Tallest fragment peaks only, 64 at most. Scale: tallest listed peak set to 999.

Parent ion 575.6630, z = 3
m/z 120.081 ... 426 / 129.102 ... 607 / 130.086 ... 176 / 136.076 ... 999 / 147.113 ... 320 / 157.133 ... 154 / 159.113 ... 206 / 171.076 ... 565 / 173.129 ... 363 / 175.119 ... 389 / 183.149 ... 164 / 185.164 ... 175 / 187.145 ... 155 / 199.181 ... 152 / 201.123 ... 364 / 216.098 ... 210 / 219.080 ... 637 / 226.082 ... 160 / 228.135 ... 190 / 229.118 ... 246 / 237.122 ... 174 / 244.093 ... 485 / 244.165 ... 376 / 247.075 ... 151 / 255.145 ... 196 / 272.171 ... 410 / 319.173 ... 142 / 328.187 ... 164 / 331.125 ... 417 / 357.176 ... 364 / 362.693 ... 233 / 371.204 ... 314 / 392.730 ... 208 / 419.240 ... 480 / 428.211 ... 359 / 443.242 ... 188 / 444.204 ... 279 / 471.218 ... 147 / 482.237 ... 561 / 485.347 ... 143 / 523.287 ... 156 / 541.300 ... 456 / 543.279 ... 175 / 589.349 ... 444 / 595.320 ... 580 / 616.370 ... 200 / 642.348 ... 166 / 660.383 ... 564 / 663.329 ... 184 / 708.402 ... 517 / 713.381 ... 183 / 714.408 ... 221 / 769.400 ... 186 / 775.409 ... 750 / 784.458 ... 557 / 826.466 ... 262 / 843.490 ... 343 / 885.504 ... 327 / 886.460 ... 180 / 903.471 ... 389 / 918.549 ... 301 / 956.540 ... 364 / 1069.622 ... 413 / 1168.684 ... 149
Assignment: ISQDLVLATPSDKLPK
Estimated confidence: 0.99
PTMs: none | Precursor error: -2.8 ppm | Bonds covered: 10 of 15 | Neutral mass: 1723.967 Da
Fragment matches:
m/z 120.081 ... 426 [unassigned] / 129.102 ... 607 [y1-H2O] / 130.086 ... 176 [y1-NH3] / 136.076 ... 999 [unassigned] / 147.113 ... 320 [y1] / 157.133 ... 154 [unassigned] / 159.113 ... 206 [unassigned] / 171.076 ... 565 [unassigned] / 173.129 ... 363 [a2] / 175.119 ... 389 [unassigned] / 183.149 ... 164 [unassigned] / 185.164 ... 175 [unassigned] / 187.145 ... 155 [unassigned] / 199.181 ... 152 [unassigned] / 201.123 ... 364 [b2] / 216.098 ... 210 [unassigned] / 219.080 ... 637 [unassigned] / 226.082 ... 160 [unassigned] / 228.135 ... 190 [unassigned] / 229.118 ... 246 [unassigned] / 237.122 ... 174 [unassigned] / 244.093 ... 485 [unassigned] / 244.165 ... 376 [y2] / 247.075 ... 151 [unassigned] / 255.145 ... 196 [unassigned] / 272.171 ... 410 [unassigned] / 319.173 ... 142 [unassigned] / 328.187 ... 164 [unassigned] / 331.125 ... 417 [unassigned] / 357.176 ... 364 [unassigned] / 362.693 ... 233 [unassigned] / 371.204 ... 314 [unassigned] / 392.730 ... 208 [y7²⁺] / 419.240 ... 480 [unassigned] / 428.211 ... 359 [unassigned] / 443.242 ... 188 [unassigned] / 444.204 ... 279 [b4] / 471.218 ... 147 [unassigned] / 482.237 ... 561 [unassigned] / 485.347 ... 143 [y4] / 523.287 ... 156 [unassigned] / 541.300 ... 456 [unassigned] / 543.279 ... 175 [unassigned] / 589.349 ... 444 [unassigned] / 595.320 ... 580 [unassigned] / 616.370 ... 200 [unassigned] / 642.348 ... 166 [unassigned] / 660.383 ... 564 [unassigned] / 663.329 ... 184 [unassigned] / 708.402 ... 517 [unassigned] / 713.381 ... 183 [unassigned] / 714.408 ... 221 [unassigned] / 769.400 ... 186 [unassigned] / 775.409 ... 750 [unassigned] / 784.458 ... 557 [y7] / 826.466 ... 262 [unassigned] / 843.490 ... 343 [unassigned] / 885.504 ... 327 [y8] / 886.460 ... 180 [unassigned] / 903.471 ... 389 [unassigned] / 918.549 ... 301 [unassigned] / 956.540 ... 364 [y9] / 1069.622 ... 413 [y10] / 1168.684 ... 149 [y11]

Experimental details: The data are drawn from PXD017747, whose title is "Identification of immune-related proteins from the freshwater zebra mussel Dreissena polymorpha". Organism: Dreissena polymorpha. Digested with trypsin. The instrument in this experiment was Q Exactive HF.